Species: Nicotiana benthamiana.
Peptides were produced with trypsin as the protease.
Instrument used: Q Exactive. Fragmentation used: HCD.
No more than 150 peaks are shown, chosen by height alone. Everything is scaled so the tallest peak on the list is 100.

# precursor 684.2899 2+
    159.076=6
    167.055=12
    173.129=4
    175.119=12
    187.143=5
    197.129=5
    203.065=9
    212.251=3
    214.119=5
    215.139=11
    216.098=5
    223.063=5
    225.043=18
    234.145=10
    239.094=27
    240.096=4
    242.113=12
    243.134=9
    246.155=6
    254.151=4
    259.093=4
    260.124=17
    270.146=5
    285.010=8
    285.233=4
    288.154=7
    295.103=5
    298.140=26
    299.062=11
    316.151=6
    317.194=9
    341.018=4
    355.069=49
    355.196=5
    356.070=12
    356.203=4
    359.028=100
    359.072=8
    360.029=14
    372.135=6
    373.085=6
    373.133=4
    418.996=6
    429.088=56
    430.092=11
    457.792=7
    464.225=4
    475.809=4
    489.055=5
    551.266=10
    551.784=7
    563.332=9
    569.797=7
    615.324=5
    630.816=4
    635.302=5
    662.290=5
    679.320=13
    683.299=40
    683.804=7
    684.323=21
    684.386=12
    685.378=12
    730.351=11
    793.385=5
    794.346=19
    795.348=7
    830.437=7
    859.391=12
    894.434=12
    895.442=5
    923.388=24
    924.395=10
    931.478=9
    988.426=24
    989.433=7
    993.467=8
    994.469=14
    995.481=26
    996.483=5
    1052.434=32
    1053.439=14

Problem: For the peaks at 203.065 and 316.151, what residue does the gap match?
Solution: The gap comes to 113.086. The residue that fits is leucine or isoleucine (L/I), residue mass 113.084.

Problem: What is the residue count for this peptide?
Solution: 12 amino acid residues.

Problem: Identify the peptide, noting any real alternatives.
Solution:
* DSIEEDQSM[Oxidation]AAR	99%

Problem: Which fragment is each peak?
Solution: 175.119 -> y1, 246.155 -> y2, 317.194 -> y3, 464.225 -> y4, 551.266 -> y5, 679.320 -> y6, 794.346 -> y7, 923.388 -> y8, 1052.434 -> y9, 203.065 -> b2, 316.151 -> b3, 615.324 -> y6-CH4SO, 662.290 -> y6-NH3, 730.351 -> y7-CH4SO, 859.391 -> y8-CH4SO, 298.140 -> b3-H2O, 288.154 -> a3, 373.133 -> int EDQ, 795.348 -> y7 13C, 924.395 -> y8 13C, 1053.439 -> y9 13C
Probable second peptide in the scan: TGTLTTNQM[Oxidation]AVSK/2 at m/z 684.34, with 159.076 -> b2, 234.145 -> y2, 260.124 -> b3, 793.385 -> y7, 894.434 -> y8, 995.481 -> y9